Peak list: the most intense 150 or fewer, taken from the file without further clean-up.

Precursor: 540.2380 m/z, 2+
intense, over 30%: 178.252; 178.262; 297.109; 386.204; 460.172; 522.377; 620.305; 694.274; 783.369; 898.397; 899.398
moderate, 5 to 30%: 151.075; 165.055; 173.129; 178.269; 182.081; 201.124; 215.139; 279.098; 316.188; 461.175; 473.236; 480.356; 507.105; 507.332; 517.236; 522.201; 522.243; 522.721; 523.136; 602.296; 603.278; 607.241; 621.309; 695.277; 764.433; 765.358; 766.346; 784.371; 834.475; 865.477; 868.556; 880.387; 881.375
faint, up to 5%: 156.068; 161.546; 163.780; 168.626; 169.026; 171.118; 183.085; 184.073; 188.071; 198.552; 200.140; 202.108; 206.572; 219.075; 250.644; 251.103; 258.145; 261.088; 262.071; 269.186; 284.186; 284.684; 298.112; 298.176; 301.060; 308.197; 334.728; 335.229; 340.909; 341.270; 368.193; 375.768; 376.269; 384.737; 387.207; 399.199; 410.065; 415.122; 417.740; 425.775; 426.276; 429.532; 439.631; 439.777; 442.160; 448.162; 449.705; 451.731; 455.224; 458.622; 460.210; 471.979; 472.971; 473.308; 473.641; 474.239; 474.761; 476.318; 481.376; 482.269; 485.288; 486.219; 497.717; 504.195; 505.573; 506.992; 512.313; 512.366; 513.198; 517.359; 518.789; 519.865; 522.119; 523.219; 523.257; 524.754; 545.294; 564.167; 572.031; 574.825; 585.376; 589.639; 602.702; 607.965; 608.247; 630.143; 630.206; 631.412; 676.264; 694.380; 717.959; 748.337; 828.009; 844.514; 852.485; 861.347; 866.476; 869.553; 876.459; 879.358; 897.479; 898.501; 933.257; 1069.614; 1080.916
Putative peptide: SLGQSFYDY (0.99)
Mods: none
Chemical formula: C50H66N10O17
Monoisotopic mass: 1078.4607 Da
Precursor mass error: +0.7 ppm
Share of listed intensity explained: 58%
Bonds covered: 7 of 8
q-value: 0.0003
Measured neutral mass: 1078.461 Da
Residues the ladder does not order: S1-L2
Explained peaks:
  173.129 a2
  182.081 y1
  183.085 y1 isotope
  201.124 b2
  258.145 b3
  279.098 y2-H2O
  297.109 y2
  298.112 y2 isotope
  368.193 b4-H2O
  386.204 b4
  387.207 b4 isotope
  442.160 y3-H2O
  455.224 b5-H2O
  460.172 y3
  461.175 y3 isotope
  473.236 b5
  474.239 b5 isotope
  513.198 internal SFYD
  602.296 b6-H2O
  603.278 b6-NH3
  607.241 y4
  608.247 y4 isotope
  620.305 b6
  621.309 b6 isotope
  676.264 y5-H2O
  694.274 y5
  695.277 y5 isotope
  765.358 b7-H2O
  766.346 b7-NH3
  783.369 b7
  784.371 b7 isotope
  861.347 y7-H2O
  879.358 y7
  880.387 b8-H2O
  881.375 b8-NH3
  898.397 b8
  899.398 b8 isotope
Probably mixed in: NIPPLTQTPV (2+), giving y2 215.139, y3 316.188, y5 545.294, b7 764.433, y8 852.485, b8 865.477

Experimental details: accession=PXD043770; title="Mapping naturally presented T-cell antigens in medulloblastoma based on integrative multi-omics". Sample from Homo sapiens. Conditions of this sample: material: brain tumor tissue; clinical group: medulloblastoma; extract: HLA class I immunoprecipitation (W6/32). Protease: none. Data were collected with CID fragmentation on Orbitrap Fusion Lumos.